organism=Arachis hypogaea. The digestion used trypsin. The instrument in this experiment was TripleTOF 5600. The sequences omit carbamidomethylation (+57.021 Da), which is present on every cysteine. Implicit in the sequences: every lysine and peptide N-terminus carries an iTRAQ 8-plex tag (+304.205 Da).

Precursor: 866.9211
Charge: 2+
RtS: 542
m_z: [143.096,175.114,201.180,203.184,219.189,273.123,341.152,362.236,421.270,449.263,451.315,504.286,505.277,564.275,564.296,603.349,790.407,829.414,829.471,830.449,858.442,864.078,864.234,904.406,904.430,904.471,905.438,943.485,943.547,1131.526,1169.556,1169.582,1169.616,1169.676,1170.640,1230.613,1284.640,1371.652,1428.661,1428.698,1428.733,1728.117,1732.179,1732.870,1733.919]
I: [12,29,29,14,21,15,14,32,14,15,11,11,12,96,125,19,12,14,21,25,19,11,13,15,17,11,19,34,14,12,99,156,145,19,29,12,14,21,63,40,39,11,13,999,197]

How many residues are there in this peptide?
Peptide length = 13 residues.

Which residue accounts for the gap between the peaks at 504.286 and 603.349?
gap=99.063; residue=valine (V); residue mass=99.068

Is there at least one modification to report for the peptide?
Nope.

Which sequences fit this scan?
GSDPENPEVTIDR 99%

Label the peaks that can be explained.
273.123	y2-NH3
362.236	b1
421.270	a2
449.263	b2
504.286	y4
564.296	b3
603.349	y5
904.430	b6
943.485	y8
1169.582	y10
1371.652	y12
1732.870	precursor

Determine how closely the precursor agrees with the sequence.
The expected m/z is 866.9364, making the error -17.6 ppm.

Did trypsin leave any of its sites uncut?
The peptide contains none.

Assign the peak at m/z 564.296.
Peak m/z 564.296 -> b3: the first 3 residues (GSD), charge 1+.

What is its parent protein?
Elongation factor G, chloroplastic (Ahy_B01g053859, A0A445ASQ8), residues 374 to 386; it is shared, with other genes numbering 1.